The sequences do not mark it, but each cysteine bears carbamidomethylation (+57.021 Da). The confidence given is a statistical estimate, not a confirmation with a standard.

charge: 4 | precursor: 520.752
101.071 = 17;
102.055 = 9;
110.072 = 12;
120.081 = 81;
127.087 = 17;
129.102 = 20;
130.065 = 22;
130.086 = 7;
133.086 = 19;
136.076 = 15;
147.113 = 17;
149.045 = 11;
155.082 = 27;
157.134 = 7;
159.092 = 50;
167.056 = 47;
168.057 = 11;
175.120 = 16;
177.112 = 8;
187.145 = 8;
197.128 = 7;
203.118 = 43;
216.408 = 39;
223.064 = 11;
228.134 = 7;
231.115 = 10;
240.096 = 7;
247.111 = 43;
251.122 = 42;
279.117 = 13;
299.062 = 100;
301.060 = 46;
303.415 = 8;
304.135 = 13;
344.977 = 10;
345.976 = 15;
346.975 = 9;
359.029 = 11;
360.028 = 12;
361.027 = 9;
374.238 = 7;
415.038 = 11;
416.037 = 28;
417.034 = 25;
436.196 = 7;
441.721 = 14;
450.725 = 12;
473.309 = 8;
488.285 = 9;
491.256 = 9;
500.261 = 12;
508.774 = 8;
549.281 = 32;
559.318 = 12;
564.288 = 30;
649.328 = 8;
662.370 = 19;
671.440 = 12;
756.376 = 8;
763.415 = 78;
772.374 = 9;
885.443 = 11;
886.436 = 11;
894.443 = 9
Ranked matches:
1. HRPHEVGSVQWAGSTFGPM [0.90]
Mods: none
Formula: C92H134N28O26S
Source protein: Beta-adducin (ADD2, P35612)
Location: 337-355
Cleavage: one end was not made by the enzyme
Order not fixed by the main ion series: H1-S8, W11-F16, P18-M19
Fragment ions:
120.081 → imm. F
159.092 → imm. W
247.111 → y2
564.288 → b10++
101.071 → imm. Q
441.721 → b8-H2O++
304.135 → y3
500.261 → b9++
450.725 → b8++
110.072 → imm. H
491.256 → b9-H2O++
102.055 → imm. E

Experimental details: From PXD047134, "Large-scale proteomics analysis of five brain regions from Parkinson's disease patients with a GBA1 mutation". The sample was taken from Homo sapiens. Proteins were subjected to digestion with trypsin. The spectra come from Q Exactive HF, and fragmentation was by HCD.